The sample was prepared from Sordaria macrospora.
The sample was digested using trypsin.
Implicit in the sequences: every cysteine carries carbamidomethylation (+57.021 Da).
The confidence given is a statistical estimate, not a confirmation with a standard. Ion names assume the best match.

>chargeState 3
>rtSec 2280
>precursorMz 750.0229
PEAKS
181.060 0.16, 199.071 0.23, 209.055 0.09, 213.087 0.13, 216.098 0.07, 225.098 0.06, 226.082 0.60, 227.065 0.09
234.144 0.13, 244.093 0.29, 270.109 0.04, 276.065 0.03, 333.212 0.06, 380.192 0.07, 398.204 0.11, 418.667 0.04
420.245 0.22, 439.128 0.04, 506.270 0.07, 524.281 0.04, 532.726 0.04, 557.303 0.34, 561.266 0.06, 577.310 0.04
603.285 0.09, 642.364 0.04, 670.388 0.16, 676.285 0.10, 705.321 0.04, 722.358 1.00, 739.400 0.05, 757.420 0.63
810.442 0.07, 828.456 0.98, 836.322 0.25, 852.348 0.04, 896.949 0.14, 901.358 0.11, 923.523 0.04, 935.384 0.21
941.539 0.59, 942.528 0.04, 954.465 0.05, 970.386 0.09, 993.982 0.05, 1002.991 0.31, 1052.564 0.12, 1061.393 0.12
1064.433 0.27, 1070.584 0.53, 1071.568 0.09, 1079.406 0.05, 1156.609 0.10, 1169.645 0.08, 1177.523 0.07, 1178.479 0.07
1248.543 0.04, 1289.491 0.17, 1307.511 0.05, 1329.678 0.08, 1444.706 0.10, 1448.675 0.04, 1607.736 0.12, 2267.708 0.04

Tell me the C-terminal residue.
The residue is lysine (K).

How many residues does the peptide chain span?
It contains 20 residues.

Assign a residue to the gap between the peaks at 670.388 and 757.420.
Taking the difference yields 87.032, in agreement with serine (S), residue mass 87.032.

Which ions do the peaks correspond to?
y2 +SK at 234.14, y3 +V at 333.21, y4 +S at 420.25, y5 +H at 557.30, y6 +L at 670.39, y7 +S at 757.42, y8 +A at 828.46, y9 +L at 941.54, y10 +E at 1070.58, y11 +V at 1169.65, y12 +C at 1329.68, y13 +D at 1444.71, y16²⁺ +GKY at 896.95, y17²⁺ +D at 954.47, y18²⁺ +P at 1002.99, b2 +EN at 244.09, b9 at 1079.41, b10 +V at 1178.48, b11 +E at 1307.51, y7-H2O at 739.40, y8-H2O at 810.44, y9-H2O at 923.52, y10-H2O at 1052.56, y18-H2O²⁺ at 993.98, b2-H2O at 226.08, b2-NH3 at 227.07, b8-H2O at 901.36, b9-H2O at 1061.39, a2 at 216.10, int(PD) at 213.09, int(HS) at 225.10, int(PDG) at 270.11, int(DC) at 276.07, int(PDGK) at 398.20, int(YDC) at 439.13, int(PDGKY) at 561.27

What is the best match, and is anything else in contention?
1. ENPDGKYDCVELASLHSVSK - 99%

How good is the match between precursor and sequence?
Theory gives m/z 750.0232; the error is then -0.4 ppm.

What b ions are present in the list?
b2, b9, b10 and b11.

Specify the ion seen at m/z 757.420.
Peak at m/z 757.420, assigned y7: the last 7 residues (SLHSVSK), charge 1+.